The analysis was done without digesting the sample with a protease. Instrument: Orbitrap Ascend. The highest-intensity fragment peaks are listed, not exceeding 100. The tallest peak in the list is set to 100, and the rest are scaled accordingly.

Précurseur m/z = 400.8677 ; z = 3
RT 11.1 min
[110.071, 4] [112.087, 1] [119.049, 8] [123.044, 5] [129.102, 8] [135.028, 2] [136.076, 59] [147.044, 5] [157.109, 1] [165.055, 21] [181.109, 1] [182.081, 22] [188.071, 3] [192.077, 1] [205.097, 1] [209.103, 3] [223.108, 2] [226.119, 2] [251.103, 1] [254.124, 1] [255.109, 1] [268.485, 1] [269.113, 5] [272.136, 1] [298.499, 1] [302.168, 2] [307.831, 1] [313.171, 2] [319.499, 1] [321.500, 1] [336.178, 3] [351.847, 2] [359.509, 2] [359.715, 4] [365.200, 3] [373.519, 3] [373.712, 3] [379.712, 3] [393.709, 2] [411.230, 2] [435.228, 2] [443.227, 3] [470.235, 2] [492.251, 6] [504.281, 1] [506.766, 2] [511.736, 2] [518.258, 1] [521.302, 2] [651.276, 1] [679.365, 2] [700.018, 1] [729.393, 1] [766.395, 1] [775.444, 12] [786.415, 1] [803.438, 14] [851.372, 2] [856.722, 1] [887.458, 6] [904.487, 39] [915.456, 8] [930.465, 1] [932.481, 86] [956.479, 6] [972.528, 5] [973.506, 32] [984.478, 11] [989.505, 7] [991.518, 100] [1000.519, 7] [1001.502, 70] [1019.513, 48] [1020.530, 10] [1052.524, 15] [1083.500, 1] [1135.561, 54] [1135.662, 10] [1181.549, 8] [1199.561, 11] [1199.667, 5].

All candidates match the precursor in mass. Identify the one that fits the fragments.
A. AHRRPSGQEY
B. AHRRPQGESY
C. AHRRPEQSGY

B, AHRRPQGESY.

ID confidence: 99%
Explained peaks: 110.07 [imm. H] | 112.09 [imm. R-NH3] | 136.08 [imm. Y] | 181.11 [a2] | 182.08 [y1] | 209.10 [b2] | 226.12 [int(PQ)] | 251.10 [y2-H2O] | 269.11 [y2] | 365.20 [b3] | 373.71 [b6^2] | 393.71 [b7-NH3^2] | 504.28 [b4-NH3] | 521.30 [b4] | 729.39 [b6-NH3] | 775.44 [a7] | 786.42 [b7-NH3] | 803.44 [b7] | 904.49 [a8] | 915.46 [b8-NH3] | 932.48 [b8] | 991.52 [a9] | 1001.50 [b9-H2O] | 1019.51 [b9]